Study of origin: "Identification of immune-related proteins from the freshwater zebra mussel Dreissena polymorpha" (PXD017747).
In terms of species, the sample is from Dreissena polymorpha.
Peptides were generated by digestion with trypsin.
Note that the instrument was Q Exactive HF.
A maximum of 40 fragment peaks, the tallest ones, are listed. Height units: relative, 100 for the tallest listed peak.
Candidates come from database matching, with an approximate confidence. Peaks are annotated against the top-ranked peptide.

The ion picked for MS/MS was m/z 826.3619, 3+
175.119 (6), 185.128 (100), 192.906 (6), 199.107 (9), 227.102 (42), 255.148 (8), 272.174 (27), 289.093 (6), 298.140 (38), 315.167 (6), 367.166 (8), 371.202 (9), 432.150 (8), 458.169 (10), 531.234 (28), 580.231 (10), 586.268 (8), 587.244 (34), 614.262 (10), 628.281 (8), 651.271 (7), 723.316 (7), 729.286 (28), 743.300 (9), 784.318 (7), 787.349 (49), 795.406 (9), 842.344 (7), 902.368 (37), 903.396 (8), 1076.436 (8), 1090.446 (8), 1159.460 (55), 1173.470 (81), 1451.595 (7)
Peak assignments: b2 = 185.128, internal-PE-CO = 199.107, internal-PE = 227.102, internal-PEA = 298.140, y3 = 371.202, internal-PEAC[Carbamidomethyl] = 458.169, y4 = 531.234, y10²⁺ = 587.244, internal-PEAC[Carbamidomethyl]GV = 614.262, y7 = 787.349, y8 = 902.368, y9 = 1076.436, y19²⁺ = 1090.446, y10 = 1173.470, y12 = 1451.595
Plausible peptides:
1) ALLPEAC[Carbamidomethyl]GVDMFPC[Propionamide]DGAQC[Carbamidomethyl]HSK 40%
2) none of these 60%